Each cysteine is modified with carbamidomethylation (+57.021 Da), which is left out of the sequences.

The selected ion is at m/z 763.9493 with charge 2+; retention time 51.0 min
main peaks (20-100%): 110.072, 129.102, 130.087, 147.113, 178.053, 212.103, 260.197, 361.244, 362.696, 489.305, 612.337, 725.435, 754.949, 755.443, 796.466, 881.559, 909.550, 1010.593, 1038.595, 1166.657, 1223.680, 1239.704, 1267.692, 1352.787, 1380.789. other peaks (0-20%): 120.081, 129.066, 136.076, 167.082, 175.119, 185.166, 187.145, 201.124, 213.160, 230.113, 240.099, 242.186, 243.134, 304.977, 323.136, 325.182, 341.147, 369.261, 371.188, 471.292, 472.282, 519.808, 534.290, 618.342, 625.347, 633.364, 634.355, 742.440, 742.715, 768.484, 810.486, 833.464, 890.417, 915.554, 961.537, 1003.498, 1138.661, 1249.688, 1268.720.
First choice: VIRNELALEQTLK
How sure: tentative, 50%
Other contenders: VLRNELALEQTLK (tentative, 50%)
Mass alone cannot separate the I and L versions.
Neutral mass: 1525.884 Da
Fragment annotation (best match):
- 1038.595: b9
- 129.102: y1-H2O
- 909.550: b8
- 147.113: y1
- 796.466: b7
- 130.087: y1-NH3
- 260.197: y2
- 1166.657: b10
- 361.244: y3
- 1239.704: a11
- 1267.692: b11
- 725.435: b6
- 881.559: a8
- 755.443: precursor-NH3²⁺
- 212.103: internal QT-H2O
- 489.305: y4
- 754.949: precursor-H2O²⁺
- 1380.789: b12
- 1352.787: a12
- 185.166: a2
- 1249.688: b11-H2O
- 1138.661: a10
- 471.292: y4-H2O
- 625.347: b11-H2O²⁺
- 242.186: y2-H2O
- 618.342: y5
- 634.355: b11²⁺
- 915.554: y8
- 369.261: b3
- 230.113: internal QT
- 472.282: y4-NH3
- 243.134: internal EL
- 519.808: b9²⁺
- 213.160: b2

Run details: The sample comes from Dreissena polymorpha. The digesting enzyme was trypsin. Instrument for these spectra: Q Exactive HF.